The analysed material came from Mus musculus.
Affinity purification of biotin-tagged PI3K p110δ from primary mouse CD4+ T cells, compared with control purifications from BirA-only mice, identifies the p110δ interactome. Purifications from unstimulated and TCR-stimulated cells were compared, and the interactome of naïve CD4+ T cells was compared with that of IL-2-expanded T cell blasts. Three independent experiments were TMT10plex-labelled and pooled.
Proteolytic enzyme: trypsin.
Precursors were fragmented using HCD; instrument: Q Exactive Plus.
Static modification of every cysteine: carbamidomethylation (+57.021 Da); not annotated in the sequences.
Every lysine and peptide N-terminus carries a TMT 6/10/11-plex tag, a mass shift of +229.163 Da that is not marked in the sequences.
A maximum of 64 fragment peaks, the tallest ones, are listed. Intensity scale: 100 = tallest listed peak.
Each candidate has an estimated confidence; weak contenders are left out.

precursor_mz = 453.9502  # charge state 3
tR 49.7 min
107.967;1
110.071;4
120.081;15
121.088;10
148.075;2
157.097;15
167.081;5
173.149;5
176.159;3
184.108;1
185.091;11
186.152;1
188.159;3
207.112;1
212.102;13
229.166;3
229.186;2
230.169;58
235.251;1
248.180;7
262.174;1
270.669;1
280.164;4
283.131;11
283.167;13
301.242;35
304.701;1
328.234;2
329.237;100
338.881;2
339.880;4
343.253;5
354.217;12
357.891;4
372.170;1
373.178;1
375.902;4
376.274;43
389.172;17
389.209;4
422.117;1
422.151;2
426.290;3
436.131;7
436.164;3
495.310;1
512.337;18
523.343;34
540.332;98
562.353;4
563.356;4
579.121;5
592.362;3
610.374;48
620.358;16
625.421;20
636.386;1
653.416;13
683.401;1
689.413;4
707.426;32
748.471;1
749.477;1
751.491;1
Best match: VPNLPSFK (confident)
Modifications: only the fixed ones; Formula: C59[13C]8H108N12[15N]2O15; Calculated monoisotopic mass: 1358.8328 Da; Error: -2.9 ppm; Bonds covered: 7 of 7; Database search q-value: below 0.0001
Peak identities:
  120.081 immonium F
  157.097 PS-CO internal
  167.081 PS-H2O internal
  184.108 PN-CO internal
  185.091 PS internal
  212.102 PN internal
  230.169 tag ion
  262.174 y2^2+
  301.242 a1
  329.237 b1
  354.217 y4^2+
  376.274 y1
  426.290 b2
  512.337 a3
  523.343 y2
  540.332 b3
  592.362 y3-H2O
  610.374 y3
  625.421 a4
  636.386 b4-NH3
  653.416 b4
  689.413 y4-H2O
  707.426 y4